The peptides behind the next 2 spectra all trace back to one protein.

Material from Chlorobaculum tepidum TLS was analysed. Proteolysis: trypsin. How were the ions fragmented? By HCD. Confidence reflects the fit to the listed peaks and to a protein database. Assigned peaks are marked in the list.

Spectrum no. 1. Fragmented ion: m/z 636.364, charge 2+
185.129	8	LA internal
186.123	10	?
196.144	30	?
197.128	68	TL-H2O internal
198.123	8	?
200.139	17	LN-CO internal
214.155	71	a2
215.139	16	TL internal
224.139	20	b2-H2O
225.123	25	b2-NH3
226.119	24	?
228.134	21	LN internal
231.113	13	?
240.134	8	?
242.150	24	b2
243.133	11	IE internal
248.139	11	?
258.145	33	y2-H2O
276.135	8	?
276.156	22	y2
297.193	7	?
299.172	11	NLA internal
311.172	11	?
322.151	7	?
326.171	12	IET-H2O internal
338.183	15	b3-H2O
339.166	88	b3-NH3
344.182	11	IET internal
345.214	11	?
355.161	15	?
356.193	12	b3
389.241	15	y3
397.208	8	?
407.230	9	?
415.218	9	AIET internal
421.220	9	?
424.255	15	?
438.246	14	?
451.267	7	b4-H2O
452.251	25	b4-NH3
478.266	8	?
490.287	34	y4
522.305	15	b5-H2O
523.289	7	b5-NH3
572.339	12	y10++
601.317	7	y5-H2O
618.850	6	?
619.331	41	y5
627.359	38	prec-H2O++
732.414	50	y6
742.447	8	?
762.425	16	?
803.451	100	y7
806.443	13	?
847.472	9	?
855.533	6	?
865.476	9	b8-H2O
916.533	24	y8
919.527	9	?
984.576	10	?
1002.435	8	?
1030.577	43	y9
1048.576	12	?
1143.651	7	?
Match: QLNLAIETLEK (99%)

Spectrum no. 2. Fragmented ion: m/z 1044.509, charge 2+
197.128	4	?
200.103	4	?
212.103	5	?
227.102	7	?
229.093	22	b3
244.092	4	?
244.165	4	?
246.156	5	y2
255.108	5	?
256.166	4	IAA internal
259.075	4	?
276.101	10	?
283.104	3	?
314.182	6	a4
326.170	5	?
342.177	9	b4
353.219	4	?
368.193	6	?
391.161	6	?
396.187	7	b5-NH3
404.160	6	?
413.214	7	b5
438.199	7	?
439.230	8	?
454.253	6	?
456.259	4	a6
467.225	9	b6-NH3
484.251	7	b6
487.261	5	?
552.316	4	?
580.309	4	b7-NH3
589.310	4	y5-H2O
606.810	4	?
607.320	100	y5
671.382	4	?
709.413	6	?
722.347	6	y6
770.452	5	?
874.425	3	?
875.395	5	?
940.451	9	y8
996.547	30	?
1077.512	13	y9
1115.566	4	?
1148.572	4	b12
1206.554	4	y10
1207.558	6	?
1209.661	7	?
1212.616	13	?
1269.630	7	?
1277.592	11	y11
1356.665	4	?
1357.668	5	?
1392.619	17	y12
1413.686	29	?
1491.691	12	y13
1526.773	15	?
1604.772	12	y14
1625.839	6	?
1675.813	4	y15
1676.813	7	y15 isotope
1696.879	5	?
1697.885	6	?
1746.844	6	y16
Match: NGGIAALVDAEHAFDPTYAR (99%)

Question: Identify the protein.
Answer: Protein RecA (recA, O52393).

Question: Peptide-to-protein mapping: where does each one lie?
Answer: QLNLAIETLEK (21-31), NGGIAALVDAEHAFDPTYAR (99-118).

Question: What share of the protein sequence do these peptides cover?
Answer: 31 out of 346 residues (9%).